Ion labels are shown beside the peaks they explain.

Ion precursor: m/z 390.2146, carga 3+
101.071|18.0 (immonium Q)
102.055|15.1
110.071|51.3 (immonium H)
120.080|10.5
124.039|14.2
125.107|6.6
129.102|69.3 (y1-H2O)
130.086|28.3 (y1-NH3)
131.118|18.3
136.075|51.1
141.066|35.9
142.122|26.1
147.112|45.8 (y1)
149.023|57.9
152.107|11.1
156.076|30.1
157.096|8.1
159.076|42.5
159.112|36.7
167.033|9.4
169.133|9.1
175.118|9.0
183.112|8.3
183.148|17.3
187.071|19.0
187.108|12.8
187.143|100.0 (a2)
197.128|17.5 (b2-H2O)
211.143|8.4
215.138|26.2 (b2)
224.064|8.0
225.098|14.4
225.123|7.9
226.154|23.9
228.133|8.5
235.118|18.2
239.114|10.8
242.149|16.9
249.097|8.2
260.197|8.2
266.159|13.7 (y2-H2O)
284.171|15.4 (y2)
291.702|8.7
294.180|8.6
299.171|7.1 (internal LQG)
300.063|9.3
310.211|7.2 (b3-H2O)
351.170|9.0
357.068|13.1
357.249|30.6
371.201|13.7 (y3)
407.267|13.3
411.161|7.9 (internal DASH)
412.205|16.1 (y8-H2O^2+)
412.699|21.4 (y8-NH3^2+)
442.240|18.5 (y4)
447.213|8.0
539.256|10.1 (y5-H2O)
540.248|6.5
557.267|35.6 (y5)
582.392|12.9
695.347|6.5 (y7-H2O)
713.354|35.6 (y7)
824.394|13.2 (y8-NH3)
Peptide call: LTLQGVDASHK
Confidence in the match: confident, 99%
Modifications: none
Matched intensity: 45%
Bond coverage: 7 of 10
Neutral mass: 1167.622 Da

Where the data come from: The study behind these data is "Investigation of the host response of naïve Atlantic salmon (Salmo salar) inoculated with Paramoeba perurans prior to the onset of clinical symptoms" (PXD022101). Organism: Salmo salar. Experimental condition: material: blood serum. The sample was digested using trypsin. Fragment spectra were generated by HCD and measured on Q Exactive.